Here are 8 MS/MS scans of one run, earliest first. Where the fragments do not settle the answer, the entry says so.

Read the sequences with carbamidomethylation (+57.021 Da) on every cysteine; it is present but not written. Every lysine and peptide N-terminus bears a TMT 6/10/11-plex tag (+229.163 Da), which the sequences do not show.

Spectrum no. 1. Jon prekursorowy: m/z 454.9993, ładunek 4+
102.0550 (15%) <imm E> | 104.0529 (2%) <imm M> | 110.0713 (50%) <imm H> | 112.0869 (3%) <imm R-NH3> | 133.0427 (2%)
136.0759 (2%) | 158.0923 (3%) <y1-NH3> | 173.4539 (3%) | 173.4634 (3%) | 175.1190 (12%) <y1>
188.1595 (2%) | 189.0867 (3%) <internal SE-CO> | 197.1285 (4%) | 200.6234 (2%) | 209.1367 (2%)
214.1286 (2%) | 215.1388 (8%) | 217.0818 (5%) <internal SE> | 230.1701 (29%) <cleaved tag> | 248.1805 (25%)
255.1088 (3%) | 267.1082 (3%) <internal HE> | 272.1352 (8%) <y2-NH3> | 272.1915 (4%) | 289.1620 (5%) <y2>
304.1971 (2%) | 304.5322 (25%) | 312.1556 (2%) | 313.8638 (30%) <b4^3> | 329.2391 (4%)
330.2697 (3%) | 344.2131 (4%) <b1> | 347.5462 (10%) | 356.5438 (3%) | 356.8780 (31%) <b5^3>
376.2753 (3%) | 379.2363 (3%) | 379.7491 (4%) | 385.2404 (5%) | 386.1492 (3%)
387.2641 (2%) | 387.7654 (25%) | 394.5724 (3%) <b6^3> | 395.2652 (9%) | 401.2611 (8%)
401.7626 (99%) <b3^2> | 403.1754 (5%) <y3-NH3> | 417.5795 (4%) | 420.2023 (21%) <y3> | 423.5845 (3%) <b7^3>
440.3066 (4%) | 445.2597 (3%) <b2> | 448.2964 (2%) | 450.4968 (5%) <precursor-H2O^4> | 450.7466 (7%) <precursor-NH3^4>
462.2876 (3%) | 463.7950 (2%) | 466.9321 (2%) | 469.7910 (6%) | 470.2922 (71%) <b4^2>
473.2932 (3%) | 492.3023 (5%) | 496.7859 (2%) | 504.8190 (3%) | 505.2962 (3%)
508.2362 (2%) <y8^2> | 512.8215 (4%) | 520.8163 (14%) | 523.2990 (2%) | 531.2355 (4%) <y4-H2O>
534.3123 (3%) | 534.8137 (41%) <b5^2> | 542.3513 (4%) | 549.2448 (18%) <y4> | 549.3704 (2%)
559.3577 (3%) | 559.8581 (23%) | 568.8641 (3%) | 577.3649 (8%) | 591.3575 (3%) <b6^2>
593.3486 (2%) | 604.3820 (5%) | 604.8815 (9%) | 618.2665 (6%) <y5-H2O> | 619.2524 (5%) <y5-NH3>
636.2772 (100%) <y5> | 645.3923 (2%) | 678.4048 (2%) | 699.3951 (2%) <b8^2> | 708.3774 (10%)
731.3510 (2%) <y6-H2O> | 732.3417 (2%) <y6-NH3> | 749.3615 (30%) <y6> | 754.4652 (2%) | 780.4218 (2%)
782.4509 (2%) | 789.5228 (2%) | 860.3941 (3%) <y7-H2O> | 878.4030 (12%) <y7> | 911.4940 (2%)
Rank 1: NTKHEISEMNR (0.99)

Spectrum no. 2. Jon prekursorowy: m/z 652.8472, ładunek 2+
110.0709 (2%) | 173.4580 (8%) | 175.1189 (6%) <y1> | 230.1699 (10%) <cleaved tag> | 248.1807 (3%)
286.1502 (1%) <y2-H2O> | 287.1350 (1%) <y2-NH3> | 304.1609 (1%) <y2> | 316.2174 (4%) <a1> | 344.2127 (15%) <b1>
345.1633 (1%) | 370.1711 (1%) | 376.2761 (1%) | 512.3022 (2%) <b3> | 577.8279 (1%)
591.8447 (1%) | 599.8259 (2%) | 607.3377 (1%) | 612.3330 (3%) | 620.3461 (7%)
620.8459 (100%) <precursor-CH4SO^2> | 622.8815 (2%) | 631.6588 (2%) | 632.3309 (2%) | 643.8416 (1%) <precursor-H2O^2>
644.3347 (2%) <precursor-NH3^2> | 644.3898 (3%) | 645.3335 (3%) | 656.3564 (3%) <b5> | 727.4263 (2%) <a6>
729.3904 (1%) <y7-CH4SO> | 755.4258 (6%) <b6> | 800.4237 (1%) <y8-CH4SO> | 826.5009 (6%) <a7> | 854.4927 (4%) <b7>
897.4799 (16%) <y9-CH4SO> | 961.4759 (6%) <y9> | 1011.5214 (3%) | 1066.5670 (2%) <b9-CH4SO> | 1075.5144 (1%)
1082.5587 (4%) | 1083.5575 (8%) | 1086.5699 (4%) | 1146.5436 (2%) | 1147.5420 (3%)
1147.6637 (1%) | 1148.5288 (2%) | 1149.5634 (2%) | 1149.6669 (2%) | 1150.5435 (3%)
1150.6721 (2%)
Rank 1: NPAGSVVM(+15.99)ER (0.99)

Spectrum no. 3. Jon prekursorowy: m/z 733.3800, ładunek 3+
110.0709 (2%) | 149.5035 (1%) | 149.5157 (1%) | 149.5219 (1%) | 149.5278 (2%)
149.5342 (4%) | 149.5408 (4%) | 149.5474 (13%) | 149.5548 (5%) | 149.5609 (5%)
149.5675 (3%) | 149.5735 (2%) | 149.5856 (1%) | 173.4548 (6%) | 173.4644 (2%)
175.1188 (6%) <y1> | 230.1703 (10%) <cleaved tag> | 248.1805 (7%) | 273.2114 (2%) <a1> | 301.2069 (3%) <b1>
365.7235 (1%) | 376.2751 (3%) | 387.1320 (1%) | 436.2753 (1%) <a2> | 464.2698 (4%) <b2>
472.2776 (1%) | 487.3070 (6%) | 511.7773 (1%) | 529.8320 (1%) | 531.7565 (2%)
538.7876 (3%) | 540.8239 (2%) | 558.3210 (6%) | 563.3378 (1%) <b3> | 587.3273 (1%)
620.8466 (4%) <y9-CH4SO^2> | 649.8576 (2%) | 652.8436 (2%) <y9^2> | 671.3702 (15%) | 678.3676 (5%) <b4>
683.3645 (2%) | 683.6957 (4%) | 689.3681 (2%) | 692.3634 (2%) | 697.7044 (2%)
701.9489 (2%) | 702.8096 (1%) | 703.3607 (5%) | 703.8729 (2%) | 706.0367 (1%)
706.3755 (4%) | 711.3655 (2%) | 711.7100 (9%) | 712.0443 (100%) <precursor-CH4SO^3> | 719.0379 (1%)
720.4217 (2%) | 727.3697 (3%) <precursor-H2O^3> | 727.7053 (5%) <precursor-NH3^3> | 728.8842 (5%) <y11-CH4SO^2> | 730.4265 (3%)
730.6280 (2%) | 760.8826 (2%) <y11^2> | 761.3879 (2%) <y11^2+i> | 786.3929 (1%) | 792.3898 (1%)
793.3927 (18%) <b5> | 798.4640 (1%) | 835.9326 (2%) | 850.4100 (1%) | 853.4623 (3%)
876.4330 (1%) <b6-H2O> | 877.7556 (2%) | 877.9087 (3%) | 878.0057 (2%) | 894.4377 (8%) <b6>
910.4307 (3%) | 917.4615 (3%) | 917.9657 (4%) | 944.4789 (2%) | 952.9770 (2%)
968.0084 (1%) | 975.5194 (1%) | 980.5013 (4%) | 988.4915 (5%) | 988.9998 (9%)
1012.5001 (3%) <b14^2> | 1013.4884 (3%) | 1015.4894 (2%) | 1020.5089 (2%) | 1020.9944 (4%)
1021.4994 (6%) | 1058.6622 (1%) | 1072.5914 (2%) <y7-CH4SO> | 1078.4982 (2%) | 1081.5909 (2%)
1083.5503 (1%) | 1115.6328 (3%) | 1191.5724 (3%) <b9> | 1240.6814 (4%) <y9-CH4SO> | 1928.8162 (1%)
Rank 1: AYVDDTPAEQM(+15.99)KAER (0.99)

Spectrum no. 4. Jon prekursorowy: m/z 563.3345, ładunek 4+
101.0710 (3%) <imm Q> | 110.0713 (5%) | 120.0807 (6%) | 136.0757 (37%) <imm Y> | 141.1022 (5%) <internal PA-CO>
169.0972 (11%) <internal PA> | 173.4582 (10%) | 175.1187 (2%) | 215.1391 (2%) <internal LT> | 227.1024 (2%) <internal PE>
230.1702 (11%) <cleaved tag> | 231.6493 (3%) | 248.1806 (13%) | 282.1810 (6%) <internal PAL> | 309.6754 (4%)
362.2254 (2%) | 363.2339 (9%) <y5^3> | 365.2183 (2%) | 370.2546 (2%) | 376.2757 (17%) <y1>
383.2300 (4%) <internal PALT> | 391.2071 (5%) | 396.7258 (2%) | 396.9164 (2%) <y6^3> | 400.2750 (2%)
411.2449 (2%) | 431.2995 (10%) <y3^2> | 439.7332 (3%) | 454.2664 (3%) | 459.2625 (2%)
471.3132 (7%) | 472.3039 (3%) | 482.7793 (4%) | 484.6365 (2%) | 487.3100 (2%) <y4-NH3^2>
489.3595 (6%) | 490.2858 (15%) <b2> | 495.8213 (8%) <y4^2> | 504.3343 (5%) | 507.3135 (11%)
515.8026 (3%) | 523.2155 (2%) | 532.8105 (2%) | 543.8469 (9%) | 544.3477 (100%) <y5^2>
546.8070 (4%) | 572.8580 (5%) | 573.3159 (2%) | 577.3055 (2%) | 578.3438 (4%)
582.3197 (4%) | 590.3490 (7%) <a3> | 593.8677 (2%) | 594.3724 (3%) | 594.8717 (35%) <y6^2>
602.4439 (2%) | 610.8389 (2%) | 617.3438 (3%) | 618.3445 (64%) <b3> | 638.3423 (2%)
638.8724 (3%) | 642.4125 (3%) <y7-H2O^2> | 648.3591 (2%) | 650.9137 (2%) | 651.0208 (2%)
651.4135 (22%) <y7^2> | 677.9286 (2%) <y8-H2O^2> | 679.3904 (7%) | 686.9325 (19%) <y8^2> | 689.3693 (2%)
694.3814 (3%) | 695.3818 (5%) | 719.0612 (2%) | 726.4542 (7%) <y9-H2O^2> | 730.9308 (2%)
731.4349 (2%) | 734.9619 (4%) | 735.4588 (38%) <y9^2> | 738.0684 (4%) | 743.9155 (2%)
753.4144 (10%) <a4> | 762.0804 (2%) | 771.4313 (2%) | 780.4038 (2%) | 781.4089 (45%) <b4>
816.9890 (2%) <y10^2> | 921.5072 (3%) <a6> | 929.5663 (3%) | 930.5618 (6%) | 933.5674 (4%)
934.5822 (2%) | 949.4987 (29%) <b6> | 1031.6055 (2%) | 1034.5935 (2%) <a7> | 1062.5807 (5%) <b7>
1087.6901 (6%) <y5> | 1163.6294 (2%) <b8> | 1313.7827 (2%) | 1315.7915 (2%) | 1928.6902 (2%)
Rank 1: PYQYPALTPEQKK (0.80) or PYQYPALTPEKQK (0.20)

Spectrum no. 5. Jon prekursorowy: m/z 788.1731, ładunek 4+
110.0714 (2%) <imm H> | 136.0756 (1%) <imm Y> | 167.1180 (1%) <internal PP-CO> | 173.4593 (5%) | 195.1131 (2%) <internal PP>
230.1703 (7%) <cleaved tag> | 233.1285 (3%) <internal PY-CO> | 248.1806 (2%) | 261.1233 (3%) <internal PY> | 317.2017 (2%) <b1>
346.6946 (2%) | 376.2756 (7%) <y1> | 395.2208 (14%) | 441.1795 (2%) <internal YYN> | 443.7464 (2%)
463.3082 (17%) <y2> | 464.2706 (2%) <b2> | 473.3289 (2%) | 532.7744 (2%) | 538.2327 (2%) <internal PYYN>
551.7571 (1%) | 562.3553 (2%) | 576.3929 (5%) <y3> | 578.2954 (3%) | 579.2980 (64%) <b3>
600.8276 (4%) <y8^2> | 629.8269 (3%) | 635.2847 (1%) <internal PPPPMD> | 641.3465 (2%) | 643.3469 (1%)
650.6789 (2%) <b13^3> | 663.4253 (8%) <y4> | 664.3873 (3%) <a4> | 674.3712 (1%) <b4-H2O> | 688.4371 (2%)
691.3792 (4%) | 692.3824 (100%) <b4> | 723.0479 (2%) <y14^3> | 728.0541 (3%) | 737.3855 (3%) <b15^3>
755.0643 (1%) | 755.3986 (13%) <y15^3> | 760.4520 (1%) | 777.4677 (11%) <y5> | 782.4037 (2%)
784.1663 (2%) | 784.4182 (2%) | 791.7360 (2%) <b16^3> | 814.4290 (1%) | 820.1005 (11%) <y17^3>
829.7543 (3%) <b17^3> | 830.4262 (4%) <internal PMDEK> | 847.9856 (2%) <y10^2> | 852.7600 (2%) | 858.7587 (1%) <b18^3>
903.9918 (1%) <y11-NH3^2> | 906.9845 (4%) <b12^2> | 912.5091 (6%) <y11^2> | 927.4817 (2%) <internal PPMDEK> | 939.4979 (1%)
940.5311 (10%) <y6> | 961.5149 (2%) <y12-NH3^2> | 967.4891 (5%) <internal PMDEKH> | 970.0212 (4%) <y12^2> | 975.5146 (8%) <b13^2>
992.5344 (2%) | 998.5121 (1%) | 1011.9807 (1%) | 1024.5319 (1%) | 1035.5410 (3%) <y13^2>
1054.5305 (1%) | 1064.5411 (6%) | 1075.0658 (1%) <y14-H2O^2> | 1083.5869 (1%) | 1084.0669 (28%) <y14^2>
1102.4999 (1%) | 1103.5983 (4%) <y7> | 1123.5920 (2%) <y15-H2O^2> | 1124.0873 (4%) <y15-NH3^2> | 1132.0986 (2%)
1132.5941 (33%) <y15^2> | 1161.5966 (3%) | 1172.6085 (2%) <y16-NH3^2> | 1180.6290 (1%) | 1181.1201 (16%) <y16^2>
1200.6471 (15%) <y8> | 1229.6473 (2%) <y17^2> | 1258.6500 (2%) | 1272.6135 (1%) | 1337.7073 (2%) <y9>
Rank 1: SFDIPPPPMDEKHPYYNSISK (0.99)
Apparently also in the isolation window: GPCVSENELGVGGTSQWK (3+), giving y2 562.3553, b4 643.3469, y7 992.5344, b8 1102.4999, b10 1272.6135

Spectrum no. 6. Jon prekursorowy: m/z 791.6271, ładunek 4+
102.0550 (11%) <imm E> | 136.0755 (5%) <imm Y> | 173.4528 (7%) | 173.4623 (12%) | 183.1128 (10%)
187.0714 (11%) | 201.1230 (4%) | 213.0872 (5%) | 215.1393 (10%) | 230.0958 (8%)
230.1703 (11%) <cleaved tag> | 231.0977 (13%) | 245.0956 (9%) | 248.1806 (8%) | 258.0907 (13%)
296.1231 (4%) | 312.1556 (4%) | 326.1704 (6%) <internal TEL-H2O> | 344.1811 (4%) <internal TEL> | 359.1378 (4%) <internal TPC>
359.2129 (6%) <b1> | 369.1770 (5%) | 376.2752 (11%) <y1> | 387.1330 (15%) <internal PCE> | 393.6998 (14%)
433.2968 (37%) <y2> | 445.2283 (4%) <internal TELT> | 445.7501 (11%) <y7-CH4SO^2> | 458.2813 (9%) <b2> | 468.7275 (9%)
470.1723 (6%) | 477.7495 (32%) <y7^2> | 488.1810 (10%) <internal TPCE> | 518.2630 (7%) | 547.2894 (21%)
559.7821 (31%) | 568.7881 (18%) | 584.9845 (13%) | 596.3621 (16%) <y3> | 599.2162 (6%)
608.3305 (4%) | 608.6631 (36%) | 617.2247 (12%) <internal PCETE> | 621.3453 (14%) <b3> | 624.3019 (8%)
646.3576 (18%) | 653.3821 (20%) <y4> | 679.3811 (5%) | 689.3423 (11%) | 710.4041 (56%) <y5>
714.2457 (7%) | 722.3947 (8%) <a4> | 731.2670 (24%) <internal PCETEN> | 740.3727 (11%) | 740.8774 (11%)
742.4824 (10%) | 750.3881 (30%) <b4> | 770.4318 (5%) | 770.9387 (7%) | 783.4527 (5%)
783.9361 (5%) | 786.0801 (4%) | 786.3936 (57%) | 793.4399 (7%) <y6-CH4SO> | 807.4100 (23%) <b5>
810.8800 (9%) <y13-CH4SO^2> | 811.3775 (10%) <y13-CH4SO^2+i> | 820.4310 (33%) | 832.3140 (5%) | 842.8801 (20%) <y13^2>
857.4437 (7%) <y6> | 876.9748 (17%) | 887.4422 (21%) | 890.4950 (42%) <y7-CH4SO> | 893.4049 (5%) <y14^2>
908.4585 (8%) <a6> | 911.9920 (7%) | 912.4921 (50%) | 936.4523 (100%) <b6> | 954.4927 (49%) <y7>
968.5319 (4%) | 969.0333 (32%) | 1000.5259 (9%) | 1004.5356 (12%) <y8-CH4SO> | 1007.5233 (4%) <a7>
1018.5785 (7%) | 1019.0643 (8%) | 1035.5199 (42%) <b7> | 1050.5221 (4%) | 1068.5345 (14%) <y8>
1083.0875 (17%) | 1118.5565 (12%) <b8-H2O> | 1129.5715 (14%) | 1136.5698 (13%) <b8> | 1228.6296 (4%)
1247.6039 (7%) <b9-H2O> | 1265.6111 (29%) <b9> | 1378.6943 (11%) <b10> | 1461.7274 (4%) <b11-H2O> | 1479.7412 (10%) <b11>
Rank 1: EVYEGEVTELTPCETENPM(+15.99)GGYGK (0.99)

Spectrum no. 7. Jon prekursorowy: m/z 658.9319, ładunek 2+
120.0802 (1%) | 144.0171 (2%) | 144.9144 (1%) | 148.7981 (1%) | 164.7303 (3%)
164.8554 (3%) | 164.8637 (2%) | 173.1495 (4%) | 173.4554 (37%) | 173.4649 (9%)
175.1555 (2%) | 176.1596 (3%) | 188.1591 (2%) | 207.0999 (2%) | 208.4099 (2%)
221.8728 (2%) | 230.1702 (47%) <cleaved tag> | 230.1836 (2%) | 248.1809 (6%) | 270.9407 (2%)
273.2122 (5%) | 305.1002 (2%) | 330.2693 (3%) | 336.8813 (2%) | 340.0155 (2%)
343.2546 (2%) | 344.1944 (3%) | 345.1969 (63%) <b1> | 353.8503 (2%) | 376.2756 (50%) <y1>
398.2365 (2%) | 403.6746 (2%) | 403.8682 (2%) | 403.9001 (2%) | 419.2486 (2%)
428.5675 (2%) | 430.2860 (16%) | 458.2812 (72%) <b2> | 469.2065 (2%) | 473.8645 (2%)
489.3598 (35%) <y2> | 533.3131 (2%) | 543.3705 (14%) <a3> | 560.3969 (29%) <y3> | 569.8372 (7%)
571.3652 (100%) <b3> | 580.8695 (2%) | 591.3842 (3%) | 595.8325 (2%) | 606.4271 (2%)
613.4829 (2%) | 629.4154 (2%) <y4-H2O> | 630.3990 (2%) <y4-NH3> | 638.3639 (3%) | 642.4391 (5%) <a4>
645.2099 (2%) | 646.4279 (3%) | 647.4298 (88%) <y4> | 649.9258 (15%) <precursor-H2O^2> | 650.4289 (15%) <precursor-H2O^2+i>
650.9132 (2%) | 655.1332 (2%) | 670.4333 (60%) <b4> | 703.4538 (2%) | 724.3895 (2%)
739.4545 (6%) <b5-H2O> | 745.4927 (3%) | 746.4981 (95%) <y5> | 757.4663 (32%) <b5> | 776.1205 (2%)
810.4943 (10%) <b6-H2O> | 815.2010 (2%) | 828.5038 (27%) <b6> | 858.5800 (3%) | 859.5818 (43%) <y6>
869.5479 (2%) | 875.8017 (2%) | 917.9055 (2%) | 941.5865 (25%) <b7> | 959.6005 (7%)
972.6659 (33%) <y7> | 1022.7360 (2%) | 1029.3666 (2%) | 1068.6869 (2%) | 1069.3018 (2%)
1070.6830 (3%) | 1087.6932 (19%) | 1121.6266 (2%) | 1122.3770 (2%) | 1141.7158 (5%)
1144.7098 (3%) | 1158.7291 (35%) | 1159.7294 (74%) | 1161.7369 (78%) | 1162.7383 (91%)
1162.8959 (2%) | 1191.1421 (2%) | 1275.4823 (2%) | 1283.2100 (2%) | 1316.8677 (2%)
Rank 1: DLIVSALK (0.99)

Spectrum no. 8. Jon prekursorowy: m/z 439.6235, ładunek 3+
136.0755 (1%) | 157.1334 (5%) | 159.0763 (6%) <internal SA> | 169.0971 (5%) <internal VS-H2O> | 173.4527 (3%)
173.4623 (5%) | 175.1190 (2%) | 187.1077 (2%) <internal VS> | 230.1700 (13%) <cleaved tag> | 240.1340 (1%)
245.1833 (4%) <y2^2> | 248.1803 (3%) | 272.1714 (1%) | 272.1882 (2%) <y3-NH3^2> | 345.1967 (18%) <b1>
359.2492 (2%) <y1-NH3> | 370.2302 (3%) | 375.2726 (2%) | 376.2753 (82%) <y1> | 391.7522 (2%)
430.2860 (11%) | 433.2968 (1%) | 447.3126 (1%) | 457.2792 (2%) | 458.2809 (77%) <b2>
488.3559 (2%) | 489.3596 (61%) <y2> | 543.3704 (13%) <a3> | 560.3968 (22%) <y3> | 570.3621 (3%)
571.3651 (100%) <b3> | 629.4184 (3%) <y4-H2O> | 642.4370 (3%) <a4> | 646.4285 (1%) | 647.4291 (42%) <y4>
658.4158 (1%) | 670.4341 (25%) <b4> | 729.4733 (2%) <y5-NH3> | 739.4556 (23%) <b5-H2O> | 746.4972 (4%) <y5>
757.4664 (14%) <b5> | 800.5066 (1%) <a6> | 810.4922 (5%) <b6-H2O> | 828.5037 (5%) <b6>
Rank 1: DLIVSALK (0.99)

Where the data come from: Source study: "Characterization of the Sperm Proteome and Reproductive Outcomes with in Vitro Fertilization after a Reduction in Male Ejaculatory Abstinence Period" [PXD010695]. Origin (species): Homo sapiens. Protein cleavage by trypsin. Recorded with HCD fragmentation (instrument: Orbitrap Fusion).